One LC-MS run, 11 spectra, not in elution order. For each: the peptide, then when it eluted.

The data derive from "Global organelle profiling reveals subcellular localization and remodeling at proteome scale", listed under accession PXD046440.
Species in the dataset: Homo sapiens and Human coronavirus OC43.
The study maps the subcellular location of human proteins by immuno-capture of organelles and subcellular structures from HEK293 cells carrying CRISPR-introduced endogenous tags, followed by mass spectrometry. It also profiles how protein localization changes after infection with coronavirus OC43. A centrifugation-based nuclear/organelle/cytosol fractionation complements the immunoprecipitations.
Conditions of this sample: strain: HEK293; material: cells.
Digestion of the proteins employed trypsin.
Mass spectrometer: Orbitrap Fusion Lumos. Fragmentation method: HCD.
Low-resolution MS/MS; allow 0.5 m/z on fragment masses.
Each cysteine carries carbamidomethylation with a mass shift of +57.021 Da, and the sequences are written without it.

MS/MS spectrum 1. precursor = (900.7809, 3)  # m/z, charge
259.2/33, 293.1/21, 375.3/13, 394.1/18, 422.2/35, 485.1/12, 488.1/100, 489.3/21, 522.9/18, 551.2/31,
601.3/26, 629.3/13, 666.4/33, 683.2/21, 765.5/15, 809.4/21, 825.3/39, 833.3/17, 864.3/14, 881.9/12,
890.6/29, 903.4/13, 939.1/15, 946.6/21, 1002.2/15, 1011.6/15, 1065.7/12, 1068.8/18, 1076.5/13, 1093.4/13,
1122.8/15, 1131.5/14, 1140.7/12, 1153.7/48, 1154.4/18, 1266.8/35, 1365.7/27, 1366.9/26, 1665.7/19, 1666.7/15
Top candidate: [Gln->pyro-Glu]-QFYEEELINSVVISQLSHIPEDK
How sure: confident
Annotated peaks: 488.1 -> y4; 601.3 -> y5; 825.3 -> y7; 1153.7 -> y10; 1266.8 -> y11; 1365.7 -> y12; 683.2 -> y12++; 1665.7 -> y15; 833.3 -> y15++; 946.6 -> y17++; 259.2 -> b2; 422.2 -> b3; 551.2 -> b4; 881.9 -> b15++; 1002.2 -> y18-H2O++; 765.5 -> b13-H2O++; 394.1 -> a3; 489.3 -> y4 isotope; 1666.7 -> y15 isotope
Retention time: 71.1 min

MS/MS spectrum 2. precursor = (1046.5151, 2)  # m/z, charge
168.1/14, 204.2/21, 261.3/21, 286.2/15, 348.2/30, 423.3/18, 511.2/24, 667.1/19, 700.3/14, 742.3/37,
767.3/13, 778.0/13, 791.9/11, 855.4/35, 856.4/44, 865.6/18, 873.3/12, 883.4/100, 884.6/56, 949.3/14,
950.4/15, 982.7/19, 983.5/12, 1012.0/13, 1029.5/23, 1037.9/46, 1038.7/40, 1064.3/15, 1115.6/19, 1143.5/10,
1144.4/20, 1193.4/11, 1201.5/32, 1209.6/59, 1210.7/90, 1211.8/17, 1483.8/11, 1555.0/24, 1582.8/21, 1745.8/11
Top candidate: ERHPYTVPYGPQGVYSNK
How sure: confident
Annotated peaks: 261.3 -> y2; 348.2 -> y3; 511.2 -> y4; 667.1 -> y6; 949.3 -> y9; 1209.6 -> y11; 286.2 -> b2; 423.3 -> b3; 883.4 -> b7; 1143.5 -> b9; 742.3 -> b13++; 873.3 -> b15++; 778.0 -> y14-H2O++; 767.3 -> b6-NH3; 865.6 -> b7-H2O; 855.4 -> a7; 1115.6 -> a9; 1037.9 -> prec-H2O++; 884.6 -> b7 isotope
Retention time: 24.6 min

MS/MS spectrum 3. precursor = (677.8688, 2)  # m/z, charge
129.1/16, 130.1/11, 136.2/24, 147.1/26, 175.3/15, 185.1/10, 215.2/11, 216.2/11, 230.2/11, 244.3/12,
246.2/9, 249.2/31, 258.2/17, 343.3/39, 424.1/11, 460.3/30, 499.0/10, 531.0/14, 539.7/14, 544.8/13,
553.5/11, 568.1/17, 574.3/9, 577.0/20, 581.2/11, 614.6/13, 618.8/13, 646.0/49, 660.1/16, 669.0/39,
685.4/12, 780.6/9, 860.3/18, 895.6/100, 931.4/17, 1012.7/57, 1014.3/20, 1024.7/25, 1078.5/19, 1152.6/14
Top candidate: TTQEPLARDPVK
How sure: confident
Annotated peaks: 147.1 -> y1; 246.2 -> y2; 343.3 -> y3; 685.4 -> y6; 895.6 -> y8; 1024.7 -> y9; 1152.6 -> y10; 577.0 -> y10++; 460.3 -> b4; 1012.7 -> b9; 129.1 -> y1-H2O; 780.6 -> y7-H2O; 568.1 -> y10-H2O++; 185.1 -> b2-H2O; 175.3 -> a2; 669.0 -> prec-H2O++
Retention time: 16.3 min

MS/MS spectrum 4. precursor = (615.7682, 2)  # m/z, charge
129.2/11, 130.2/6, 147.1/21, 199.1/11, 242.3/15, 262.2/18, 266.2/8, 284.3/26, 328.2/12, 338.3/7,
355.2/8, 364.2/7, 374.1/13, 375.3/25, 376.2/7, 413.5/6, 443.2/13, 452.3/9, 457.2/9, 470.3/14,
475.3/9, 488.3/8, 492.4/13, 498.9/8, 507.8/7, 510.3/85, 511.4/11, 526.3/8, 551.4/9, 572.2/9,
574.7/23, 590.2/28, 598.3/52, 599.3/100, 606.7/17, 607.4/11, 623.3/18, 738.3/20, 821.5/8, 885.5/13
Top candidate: ESEM[Oxidation]DLPEHK
How sure: confident
Annotated peaks: 147.1 -> y1; 284.3 -> y2; 510.3 -> y4; 623.3 -> y5; 738.3 -> y6; 885.5 -> y7; 443.2 -> y7++; 507.8 -> y8++; 551.4 -> y9++; 129.2 -> y1-H2O; 266.2 -> y2-H2O; 199.1 -> b2-H2O; 328.2 -> b3-H2O; 475.3 -> b4-H2O; 590.2 -> b5-H2O; 606.7 -> prec-H2O++; 511.4 -> y4 isotope
Retention time: 10.5 min

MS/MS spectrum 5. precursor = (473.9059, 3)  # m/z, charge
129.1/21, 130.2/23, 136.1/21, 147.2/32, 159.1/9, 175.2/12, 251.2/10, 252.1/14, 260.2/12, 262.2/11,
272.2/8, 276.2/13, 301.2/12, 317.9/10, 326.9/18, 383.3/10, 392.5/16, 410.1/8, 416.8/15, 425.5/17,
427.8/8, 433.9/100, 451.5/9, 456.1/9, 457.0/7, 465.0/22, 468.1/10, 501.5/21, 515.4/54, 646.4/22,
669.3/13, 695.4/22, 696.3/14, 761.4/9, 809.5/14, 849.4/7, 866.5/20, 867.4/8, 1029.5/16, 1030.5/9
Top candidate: HRQETVDYMIK
How sure: confident
Annotated peaks: 147.2 -> y1; 260.2 -> y2; 669.3 -> y5; 326.9 -> b5++; 866.5 -> b7; 433.9 -> b7++; 1029.5 -> b8; 515.4 -> b8++; 129.1 -> y1-H2O; 130.2 -> y1-NH3; 317.9 -> b5-H2O++; 849.4 -> b7-NH3; 276.2 -> b2-H2O or b4++; 468.1 -> prec-H2O+++; 136.1 -> immonium Y; 867.4 -> b7 isotope; 1030.5 -> b8 isotope
Retention time: 16.9 min

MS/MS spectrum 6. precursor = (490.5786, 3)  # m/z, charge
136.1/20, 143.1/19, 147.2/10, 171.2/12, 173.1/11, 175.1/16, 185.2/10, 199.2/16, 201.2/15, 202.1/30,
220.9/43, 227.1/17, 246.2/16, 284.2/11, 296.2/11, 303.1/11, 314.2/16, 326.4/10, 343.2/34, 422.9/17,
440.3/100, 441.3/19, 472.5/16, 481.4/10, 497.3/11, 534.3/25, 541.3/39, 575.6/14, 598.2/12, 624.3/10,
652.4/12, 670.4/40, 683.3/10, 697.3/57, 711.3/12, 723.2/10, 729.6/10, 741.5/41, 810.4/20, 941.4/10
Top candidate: SNTPESIAETPPAR
How sure: confident
Annotated peaks: 175.1 -> y1; 246.2 -> y2; 343.2 -> y3; 440.3 -> y4; 220.9 -> y4++; 541.3 -> y5; 670.4 -> y6; 741.5 -> y7; 202.1 -> b2; 303.1 -> b3; 652.4 -> y6-H2O; 711.3 -> b7-H2O; 441.3 -> y4 isotope
Retention time: 22.4 min

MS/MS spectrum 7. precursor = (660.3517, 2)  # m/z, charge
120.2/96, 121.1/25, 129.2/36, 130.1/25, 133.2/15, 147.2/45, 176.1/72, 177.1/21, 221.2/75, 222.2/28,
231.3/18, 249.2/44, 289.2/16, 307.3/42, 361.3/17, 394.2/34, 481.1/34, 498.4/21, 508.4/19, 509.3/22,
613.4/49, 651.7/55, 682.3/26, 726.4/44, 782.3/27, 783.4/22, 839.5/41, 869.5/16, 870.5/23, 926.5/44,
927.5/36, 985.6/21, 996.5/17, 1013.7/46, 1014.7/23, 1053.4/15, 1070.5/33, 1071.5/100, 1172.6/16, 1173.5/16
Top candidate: RLVEDILSSCK
How sure: confident
Annotated peaks: 147.2 -> y1; 307.3 -> y2; 394.2 -> y3; 481.1 -> y4; 498.4 -> b4; 613.4 -> b5; 726.4 -> b6; 839.5 -> b7; 926.5 -> b8; 1013.7 -> b9; 289.2 -> y2-H2O; 996.5 -> b9-NH3; 129.2 -> a1; 985.6 -> a9; 651.7 -> prec-H2O++; 1014.7 -> b9 isotope
Retention time: 29.5 min

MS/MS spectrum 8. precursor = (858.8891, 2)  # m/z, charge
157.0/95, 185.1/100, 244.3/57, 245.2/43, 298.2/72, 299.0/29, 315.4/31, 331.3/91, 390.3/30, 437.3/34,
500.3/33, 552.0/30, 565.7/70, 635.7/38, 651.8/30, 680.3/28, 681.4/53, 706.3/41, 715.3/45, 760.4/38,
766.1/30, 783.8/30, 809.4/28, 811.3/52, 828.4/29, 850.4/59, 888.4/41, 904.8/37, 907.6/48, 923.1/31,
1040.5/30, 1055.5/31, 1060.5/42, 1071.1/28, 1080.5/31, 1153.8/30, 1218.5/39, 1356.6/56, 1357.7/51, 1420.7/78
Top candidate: SPLSDYM[Oxidation]NLDFSSPK
How sure: confident
Annotated peaks: 244.3 -> y2; 331.3 -> y3; 680.3 -> y6; 907.6 -> y8; 185.1 -> b2; 298.2 -> b3; 500.3 -> b5; 157.0 -> a2
Retention time: 43.1 min

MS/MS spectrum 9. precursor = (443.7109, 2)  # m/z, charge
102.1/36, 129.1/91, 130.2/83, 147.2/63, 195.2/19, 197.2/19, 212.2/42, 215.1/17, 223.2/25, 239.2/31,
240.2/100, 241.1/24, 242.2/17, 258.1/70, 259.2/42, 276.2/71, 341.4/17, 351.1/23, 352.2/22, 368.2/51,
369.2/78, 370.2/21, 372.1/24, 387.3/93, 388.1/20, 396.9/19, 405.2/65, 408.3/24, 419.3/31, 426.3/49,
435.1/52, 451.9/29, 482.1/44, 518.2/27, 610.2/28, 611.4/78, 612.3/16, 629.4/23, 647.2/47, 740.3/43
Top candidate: [Gln->pyro-Glu]-QQEIEEK
How sure: confident
Annotated peaks: 147.2 -> y1; 276.2 -> y2; 405.2 -> y3; 518.2 -> y4; 647.2 -> y5; 240.2 -> b2; 369.2 -> b3; 482.1 -> b4; 611.4 -> b5; 740.3 -> b6; 129.1 -> y1-H2O; 629.4 -> y5-H2O; 223.2 -> b2-NH3; 351.1 -> b3-H2O; 212.2 -> a2; 435.1 -> prec-H2O++; 370.2 -> b3 isotope; 612.3 -> b5 isotope
Retention time: 3.0 min

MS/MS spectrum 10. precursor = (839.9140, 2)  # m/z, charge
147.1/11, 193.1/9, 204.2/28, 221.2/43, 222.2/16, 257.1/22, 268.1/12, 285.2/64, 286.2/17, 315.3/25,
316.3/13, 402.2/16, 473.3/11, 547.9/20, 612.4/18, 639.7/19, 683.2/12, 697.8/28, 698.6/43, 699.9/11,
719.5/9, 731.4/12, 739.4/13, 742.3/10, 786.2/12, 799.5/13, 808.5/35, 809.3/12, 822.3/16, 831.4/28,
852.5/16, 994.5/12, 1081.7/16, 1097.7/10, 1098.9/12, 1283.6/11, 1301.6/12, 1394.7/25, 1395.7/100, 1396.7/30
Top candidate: M[Oxidation]HPSLSHSEALASPAK
How sure: confident
Annotated peaks: 147.1 -> y1; 315.3 -> y3; 402.2 -> y4; 473.3 -> y5; 1097.7 -> y11; 1394.7 -> y14; 697.8 -> y14++; 285.2 -> b2; 731.4 -> b14++; 257.1 -> a2
Retention time: 14.5 min

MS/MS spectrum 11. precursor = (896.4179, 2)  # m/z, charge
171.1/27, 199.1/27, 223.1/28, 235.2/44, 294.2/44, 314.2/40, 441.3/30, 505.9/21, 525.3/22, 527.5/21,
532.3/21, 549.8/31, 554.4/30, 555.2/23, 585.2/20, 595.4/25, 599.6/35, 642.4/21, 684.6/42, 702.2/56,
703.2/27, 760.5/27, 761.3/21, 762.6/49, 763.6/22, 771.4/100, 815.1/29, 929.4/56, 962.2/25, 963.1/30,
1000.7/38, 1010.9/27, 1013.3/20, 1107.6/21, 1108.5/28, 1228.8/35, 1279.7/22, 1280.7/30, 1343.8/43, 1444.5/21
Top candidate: YSPTDNNANIFNFFK
How sure: confident
Annotated peaks: 294.2 -> y2; 441.3 -> y3; 702.2 -> y5; 929.4 -> y7; 1000.7 -> y8; 1228.8 -> y10; 1343.8 -> y11; 1444.5 -> y12; 771.4 -> y13++; 815.1 -> y14++; 223.1 -> a2; 703.2 -> y5 isotope
Retention time: 59.3 min